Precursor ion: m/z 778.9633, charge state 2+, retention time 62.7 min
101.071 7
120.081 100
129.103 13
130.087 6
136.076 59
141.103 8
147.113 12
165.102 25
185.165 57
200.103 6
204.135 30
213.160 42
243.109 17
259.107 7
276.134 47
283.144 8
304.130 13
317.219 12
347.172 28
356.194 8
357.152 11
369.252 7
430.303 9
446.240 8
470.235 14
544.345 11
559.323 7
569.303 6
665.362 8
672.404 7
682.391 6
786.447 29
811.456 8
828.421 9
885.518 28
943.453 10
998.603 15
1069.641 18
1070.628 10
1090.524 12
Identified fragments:
m/z 147.113: y1 +K
m/z 204.135: y2 +G
m/z 317.219: y3 +L
m/z 430.303: y4 +L
m/z 544.345: y5 +N
m/z 786.447: y7 +NQ
m/z 998.603: y9 +LV
m/z 1069.641: y10 +A
m/z 213.160: b2 +LV
m/z 559.323: b5 +FQA
m/z 672.404: b6 +L
m/z 885.518: b8 +VN
m/z 129.103: y1-H2O
m/z 130.087: y1-NH3
m/z 185.165: a2
m/z 200.103: int. QA
m/z 243.109: int. NQ
m/z 276.134: int. FQ
m/z 347.172: int. FQA
m/z 356.194: int. QNL
m/z 357.152: int. NQN
m/z 446.240: int. VFQA
m/z 470.235: int. NQNL
m/z 101.071: immonium Q
m/z 120.081: immonium F
Matches:
* LVFQALVNQNLLGK (99%)
Formula: C72H121N19O19 | Monoisotopic mass: 1555.9086 Da | Intensity explained: 73% | Bond coverage: 11 of 13 | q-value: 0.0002 | Source protein: Glyceraldehyde-3-phosphate dehydrogenase (gap, S5ZNU1) | Measured neutral mass: 1555.912 Da | Order not fixed by the main ion series: L1-V2, F3-Q4
Probably co-isolated: GTYFFDYGNSFLK, charge 2, m/z 779.87; its peaks: y6 665.362, y7 828.421, y8 943.453, y9 1090.524

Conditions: The sample: organism: Treponema pedis; material: cell pellet. The digesting enzyme was trypsin. Mass spectrometer used: Q Exactive.